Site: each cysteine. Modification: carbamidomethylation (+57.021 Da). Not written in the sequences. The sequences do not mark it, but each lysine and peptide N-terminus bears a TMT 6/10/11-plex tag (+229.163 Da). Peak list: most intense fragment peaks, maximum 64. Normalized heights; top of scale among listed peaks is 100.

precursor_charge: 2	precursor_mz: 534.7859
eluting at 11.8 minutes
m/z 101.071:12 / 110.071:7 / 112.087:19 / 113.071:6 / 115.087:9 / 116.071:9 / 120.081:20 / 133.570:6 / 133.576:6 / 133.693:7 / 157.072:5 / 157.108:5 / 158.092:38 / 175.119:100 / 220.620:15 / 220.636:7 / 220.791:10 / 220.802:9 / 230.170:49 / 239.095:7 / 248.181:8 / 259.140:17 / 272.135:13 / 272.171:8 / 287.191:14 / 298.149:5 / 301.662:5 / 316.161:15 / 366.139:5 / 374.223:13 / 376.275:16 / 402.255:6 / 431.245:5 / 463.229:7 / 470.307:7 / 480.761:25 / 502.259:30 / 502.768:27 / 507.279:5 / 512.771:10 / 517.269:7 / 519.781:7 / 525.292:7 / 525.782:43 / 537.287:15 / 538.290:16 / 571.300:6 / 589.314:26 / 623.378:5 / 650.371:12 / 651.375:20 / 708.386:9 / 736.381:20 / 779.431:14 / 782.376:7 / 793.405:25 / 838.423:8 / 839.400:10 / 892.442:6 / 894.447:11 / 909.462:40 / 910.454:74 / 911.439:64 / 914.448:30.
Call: GSGASFGTR [near certain]
Molecular formula: C42[13C]4H74N13[15N]O15
Calculated monoisotopic mass: 1067.5563 Da
Precursor error: +0.9 ppm
Explained intensity: 42%
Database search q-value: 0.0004
Measured neutral mass: 1067.557 Da
Residues whose order the peaks leave open: A4-S5
Annotation: 112.09 [immonium R-17], 120.08 [immonium F], 157.11 [y1-18], 158.09 [y1-17], 175.12 [y1], 230.17 [tag ion], 259.14 [y2-17], 287.19 [b1], 316.16 [y3-17], 374.22 [b2], 431.25 [b3], 463.23 [y4-17], 525.78 [prec-18^2], 571.30 [b5-18], 589.31 [b5], 708.39 [a6], 736.38 [b6], 782.38 [y8], 793.41 [b7], 894.45 [b8]

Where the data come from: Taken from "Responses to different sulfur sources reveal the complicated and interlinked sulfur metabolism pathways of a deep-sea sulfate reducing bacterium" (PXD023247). Sample from Oceanidesulfovibrio marinus. Sample details: run type: fraction series; strain: CS1; material: cells. Proteolysis: trypsin. Note that the data were acquired on Q Exactive Plus with HCD fragmentation.